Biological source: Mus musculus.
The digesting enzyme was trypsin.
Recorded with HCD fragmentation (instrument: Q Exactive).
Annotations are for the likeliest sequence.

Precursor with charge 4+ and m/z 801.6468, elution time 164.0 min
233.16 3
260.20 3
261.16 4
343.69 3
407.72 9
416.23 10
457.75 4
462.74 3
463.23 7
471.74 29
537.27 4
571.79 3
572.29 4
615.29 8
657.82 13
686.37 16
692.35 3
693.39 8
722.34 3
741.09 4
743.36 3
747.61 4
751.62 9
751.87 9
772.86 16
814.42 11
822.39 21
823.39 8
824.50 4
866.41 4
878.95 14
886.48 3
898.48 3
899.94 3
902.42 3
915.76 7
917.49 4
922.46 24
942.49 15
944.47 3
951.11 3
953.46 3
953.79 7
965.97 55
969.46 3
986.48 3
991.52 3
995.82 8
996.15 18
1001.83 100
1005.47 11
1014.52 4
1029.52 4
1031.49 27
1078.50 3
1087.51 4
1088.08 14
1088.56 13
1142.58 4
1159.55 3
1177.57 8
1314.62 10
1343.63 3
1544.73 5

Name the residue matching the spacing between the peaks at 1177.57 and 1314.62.
gap=137.05; residue=histidine (H); residue mass=137.06

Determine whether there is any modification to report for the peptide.
No reportable modification.

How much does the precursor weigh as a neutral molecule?
3202.558 Da, the result of (m/z minus 1.00728) times 4.

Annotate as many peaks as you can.
260.20	y2 +LK
693.39	y6
917.49	y8 +SH
1177.57	y10 +ME
1314.62	y11 +H
657.82	y11^2
722.34	y12^2 +E
1544.73	y13 +T
772.86	y13^2
822.39	y14^2 +V
878.95	y15^2 +L
922.46	y16^2 +S
615.29	y16^3
965.97	y17^2 +S
1031.49	y18^2 +M
1159.55	y20^2 +QQ
969.46	y25^3
1001.83	y26^3 +P
751.62	y26^4
886.48	b8
1014.52	b9 +Q
1142.58	b10 +Q
571.79	b10^2
1343.63	b12-NH3
1005.47	b18-NH3^2
233.16	int FL-CO
261.16	int FL
686.37	int PLRGFD
572.29	b10^2 13C
751.87	y26^4 13C

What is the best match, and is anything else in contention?
SIPLRGFDQQMSSLVTEHMESHGTQFLK 0.99